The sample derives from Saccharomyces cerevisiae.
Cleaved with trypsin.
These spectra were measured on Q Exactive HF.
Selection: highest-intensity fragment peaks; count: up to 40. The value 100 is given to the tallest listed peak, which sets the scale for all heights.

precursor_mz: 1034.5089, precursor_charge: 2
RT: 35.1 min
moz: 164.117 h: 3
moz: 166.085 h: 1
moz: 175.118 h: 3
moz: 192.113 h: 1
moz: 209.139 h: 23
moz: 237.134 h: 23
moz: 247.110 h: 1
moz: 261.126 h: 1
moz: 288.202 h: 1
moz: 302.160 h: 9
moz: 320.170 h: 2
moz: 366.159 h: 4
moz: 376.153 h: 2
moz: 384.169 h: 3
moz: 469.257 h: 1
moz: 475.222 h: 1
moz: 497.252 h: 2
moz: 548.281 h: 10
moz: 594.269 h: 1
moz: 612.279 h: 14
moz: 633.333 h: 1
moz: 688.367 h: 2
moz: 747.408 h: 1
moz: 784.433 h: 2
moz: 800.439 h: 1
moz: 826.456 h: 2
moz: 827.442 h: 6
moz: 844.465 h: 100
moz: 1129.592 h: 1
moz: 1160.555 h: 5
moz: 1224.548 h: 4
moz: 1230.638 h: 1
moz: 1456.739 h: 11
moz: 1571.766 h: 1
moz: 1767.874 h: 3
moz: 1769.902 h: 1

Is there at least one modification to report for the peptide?
The answer is yes: oxidation on M3.

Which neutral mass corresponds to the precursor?
The neutral mass is 2067.003 Da, from (m/z − 1.00728) × 2.

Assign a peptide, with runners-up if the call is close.
HVM(+15.99)LDPETGLDPPNFTLR
Estimated probability: 99%

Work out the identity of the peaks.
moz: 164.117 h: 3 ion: n/a
moz: 166.085 h: 1 ion: n/a
moz: 175.118 h: 3 ion: y1
moz: 192.113 h: 1 ion: n/a
moz: 209.139 h: 23 ion: a2
moz: 237.134 h: 23 ion: b2
moz: 247.110 h: 1 ion: int VM(+15.99)
moz: 261.126 h: 1 ion: int M(+15.99)L
moz: 288.202 h: 1 ion: y2
moz: 302.160 h: 9 ion: n/a
moz: 320.170 h: 2 ion: b3-CH4SO
moz: 366.159 h: 4 ion: b3-H2O
moz: 376.153 h: 2 ion: int M(+15.99)LD
moz: 384.169 h: 3 ion: b3
moz: 469.257 h: 1 ion: a4
moz: 475.222 h: 1 ion: int VM(+15.99)LD
moz: 497.252 h: 2 ion: b4
moz: 548.281 h: 10 ion: b5-CH4SO
moz: 594.269 h: 1 ion: b5-H2O
moz: 612.279 h: 14 ion: b5
moz: 633.333 h: 1 ion: y5-NH3
moz: 688.367 h: 2 ion: n/a
moz: 747.408 h: 1 ion: y6
moz: 784.433 h: 2 ion: n/a
moz: 800.439 h: 1 ion: n/a
moz: 826.456 h: 2 ion: y7-H2O
moz: 827.442 h: 6 ion: y7-NH3
moz: 844.465 h: 100 ion: y7
moz: 1129.592 h: 1 ion: y10
moz: 1160.555 h: 5 ion: b11-CH4SO
moz: 1224.548 h: 4 ion: b11
moz: 1230.638 h: 1 ion: y11
moz: 1456.739 h: 11 ion: y13
moz: 1571.766 h: 1 ion: y14
moz: 1767.874 h: 3 ion: y16-CH4SO
moz: 1769.902 h: 1 ion: n/a